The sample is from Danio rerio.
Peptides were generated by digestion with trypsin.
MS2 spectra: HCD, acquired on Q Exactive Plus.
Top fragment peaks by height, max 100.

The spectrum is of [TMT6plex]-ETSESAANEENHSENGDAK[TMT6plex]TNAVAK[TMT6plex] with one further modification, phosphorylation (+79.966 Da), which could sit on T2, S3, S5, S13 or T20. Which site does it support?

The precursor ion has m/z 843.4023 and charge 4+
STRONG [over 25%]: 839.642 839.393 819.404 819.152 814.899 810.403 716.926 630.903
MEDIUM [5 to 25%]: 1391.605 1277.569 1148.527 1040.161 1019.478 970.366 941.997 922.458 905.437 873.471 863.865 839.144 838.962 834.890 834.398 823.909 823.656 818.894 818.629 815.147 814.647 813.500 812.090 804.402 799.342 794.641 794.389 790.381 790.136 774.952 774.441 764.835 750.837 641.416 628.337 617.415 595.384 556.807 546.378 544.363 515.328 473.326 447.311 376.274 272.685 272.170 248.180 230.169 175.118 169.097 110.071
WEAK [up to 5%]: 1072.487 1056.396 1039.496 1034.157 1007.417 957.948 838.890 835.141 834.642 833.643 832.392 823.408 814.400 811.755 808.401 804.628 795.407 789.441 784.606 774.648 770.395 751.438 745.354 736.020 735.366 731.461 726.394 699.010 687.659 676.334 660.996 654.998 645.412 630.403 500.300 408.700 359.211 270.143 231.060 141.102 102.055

Judged by y7++ at 595.384, y8++ at 630.903 and y10++ at 716.926, the fit is to S13 and not to T20. S13 fits b12++ at 764.835, b7 at 905.437 and b11 at 1391.605; the alternative, S5, fails to. A modification at S13 accounts for b12++ at 764.835, b7 at 905.437 and b11 at 1391.605, whereas one at S3 does not. Assigned site S13: [TMT6plex]-ETSESAANEENHS[Phospho]ENGDAK[TMT6plex]TNAVAK[TMT6plex].

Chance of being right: 0.99
Peaks accounted for:
- 102.055: imm E
- 110.071: imm H
- 230.169: intact tag
- 359.211: b1
- 376.274: y1
- 447.311: y2
- 546.378: y3
- 595.384: y7++
- 617.415: y4
- 630.903: y8++
- 676.334: b4
- 716.926: y10++
- 731.461: y5
- 745.354: b5-H2O
- 764.835: b12++
- 799.342: b13-H3PO4++
- 834.398: b6
- 839.144: parent-NH3++++
- 839.393: parent-NH3++++ isotope
- 839.642: parent-NH3++++ 2nd isotope
- 863.865: b14-H3PO4++
- 905.437: b7
- 1019.478: b8
- 1148.527: b9
- 1277.569: b10
- 1391.605: b11